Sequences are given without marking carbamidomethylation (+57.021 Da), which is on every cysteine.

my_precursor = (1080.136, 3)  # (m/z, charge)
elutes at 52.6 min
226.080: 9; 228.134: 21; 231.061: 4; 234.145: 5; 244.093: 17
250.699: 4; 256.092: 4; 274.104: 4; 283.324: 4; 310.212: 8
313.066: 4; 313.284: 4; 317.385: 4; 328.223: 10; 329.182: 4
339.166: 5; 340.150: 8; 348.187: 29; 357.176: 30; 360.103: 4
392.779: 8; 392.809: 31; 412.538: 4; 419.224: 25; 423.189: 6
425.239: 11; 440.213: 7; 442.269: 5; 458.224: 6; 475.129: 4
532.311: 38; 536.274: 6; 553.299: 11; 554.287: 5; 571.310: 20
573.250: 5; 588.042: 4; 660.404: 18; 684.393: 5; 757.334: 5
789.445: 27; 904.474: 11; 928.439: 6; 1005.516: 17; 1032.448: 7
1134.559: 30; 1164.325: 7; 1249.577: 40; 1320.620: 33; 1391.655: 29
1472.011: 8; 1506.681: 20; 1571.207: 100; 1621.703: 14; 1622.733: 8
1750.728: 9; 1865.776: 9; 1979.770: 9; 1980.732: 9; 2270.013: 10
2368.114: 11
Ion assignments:
234.145	y(2) +SK
348.187	y(3) +N
419.224	y(4) +A
532.311	y(5) +L
660.404	y(6) +K
789.445	y(7) +E
904.474	y(8) +D
1005.516	y(9) +T
1134.559	y(10) +E
1249.577	y(11) +D
1320.620	y(12) +A
1391.655	y(13) +A
1506.681	y(14) +D
1621.703	y(15) +D
1750.728	y(16) +E
1865.776	y(17) +D
328.223	b(3) +TLL
442.269	b(4) +N
571.310	b(5) +E
684.393	b(6) +L
310.212	b(3)-H2O
425.239	b(4)-NH3
553.299	b(5)-H2O
554.287	b(5)-NH3
226.080	internal NE-H2O
228.134	internal LN
231.061	internal DD
244.093	internal NE
256.092	internal GTD-H2O
274.104	internal GTD
339.166	internal LNE-H2O
357.176	internal LNE
360.103	internal DDE
475.129	internal DDDE
Rank 1: TLLNELGTDADDDDEDDAADETDEKLANSK, probability 0.99
Modified residues: none
Chemical formula: C129H204N34O63
Intensity explained: 65%
Bond coverage: 20 of 29
Protein match: DNA-directed RNA polymerases I, II, and III subunit RPABC3 (G4V892)
Order not fixed by the main ion series: T1-L3, G7-D13, S29-K30

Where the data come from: The sample under study is from Schistosoma mansoni. Sample details: material: esophageal fragment; time: adult, 45 days after mouse infection. Cleavage enzyme: trypsin.